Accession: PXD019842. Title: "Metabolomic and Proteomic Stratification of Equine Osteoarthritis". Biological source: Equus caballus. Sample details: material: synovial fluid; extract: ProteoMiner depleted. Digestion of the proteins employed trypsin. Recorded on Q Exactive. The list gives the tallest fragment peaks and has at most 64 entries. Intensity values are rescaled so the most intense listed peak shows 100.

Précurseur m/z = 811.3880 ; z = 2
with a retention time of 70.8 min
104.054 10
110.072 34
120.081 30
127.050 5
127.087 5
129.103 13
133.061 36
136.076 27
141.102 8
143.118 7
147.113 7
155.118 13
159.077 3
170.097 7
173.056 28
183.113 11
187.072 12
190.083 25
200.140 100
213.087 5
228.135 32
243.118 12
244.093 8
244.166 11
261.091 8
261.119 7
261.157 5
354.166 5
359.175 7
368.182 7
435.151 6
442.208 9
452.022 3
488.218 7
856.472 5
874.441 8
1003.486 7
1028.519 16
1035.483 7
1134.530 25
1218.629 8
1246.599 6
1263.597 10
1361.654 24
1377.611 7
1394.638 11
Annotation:
133.061	y1
190.083	y2
261.119	y3
1035.483	y10
1263.597	y12
1394.638	y13
228.135	b2
359.175	b3
488.218	b4
856.472	b7
1028.519	b9
1361.654	b12
173.056	y2-NH3
244.093	y3-NH3
1377.611	y13-NH3
200.140	a2
159.077	internal AD-CO
187.072	internal AD
261.091	internal ME
104.054	imm(M)
120.081	imm(F)
Interpretation: NIMEVLRGDFADAGN - confident
Molecular formula: C68H108N20O24S
Theoretical neutral mass: 1620.7566 Da
Precursor mass error: +3.0 ppm
Explained intensity: 61%
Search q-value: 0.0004
From protein: Fibrinogen alpha chain (FGA, A0A3Q2HTG2)
Protein's organism: Equus caballus
Neutral mass: 1620.761 Da
Specificity: one end was not made by the enzyme
Order taken from the database: N1-I2, L6-R7, G8-D9, F10-D12